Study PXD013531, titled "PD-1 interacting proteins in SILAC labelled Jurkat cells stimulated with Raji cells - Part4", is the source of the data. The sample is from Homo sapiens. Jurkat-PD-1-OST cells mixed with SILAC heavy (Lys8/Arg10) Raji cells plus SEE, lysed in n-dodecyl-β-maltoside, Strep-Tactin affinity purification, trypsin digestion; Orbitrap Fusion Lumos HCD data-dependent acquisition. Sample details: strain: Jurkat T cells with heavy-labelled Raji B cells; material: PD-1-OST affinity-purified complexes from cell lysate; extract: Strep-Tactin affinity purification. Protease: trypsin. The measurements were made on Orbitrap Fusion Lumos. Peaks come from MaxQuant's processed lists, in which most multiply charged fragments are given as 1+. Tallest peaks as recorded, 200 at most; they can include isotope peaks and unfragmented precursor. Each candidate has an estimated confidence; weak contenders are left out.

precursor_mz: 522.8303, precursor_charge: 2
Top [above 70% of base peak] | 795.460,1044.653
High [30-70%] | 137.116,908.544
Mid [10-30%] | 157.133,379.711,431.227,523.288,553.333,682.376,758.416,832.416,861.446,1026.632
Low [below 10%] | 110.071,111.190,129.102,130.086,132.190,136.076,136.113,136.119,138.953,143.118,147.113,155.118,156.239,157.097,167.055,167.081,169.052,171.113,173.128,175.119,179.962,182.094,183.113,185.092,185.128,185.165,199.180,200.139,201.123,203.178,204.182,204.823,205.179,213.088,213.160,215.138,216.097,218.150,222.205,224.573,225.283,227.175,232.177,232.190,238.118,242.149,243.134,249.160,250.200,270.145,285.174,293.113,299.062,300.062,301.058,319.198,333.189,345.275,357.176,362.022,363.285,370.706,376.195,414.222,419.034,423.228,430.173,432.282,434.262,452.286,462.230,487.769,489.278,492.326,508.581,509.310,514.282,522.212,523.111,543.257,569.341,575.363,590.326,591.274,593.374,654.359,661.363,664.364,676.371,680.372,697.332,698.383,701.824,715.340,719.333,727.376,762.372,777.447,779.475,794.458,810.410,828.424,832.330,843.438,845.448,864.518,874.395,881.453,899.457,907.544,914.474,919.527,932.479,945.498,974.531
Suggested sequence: K[Label:13C(6)15N(2)]IIETPGIR[Label:13C(6)15N(4)]
Estimated confidence: 0.99
PTMs: a heavy SILAC label on K1 and a heavy SILAC label on R9; Formula: C34[13C]12H83N7[15N]6O13; Precursor error: +0.2 ppm; Backbone bonds with an ion: 6 of 8; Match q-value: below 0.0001; Source protein: Leucine-rich PPR motif-containing protein, mitochondrial (LRPPRC, P42704); Residues: 909-917; Protein's organism: Homo sapiens; Observed mass: 1043.646 Da; Stretches of unproven order: P6-I8
Peak annotations:
185.128  y1
222.205  a2
232.190  b2-H2O
250.200  b2
345.275  b3-H2O
363.285  b3
452.286  y4
492.326  b4
553.333  y5
575.363  b5-H2O
593.374  b5
664.364  y6-H2O
682.376  y6
777.447  y7-H2O
795.460  y7
908.544  y8
1044.653  precursor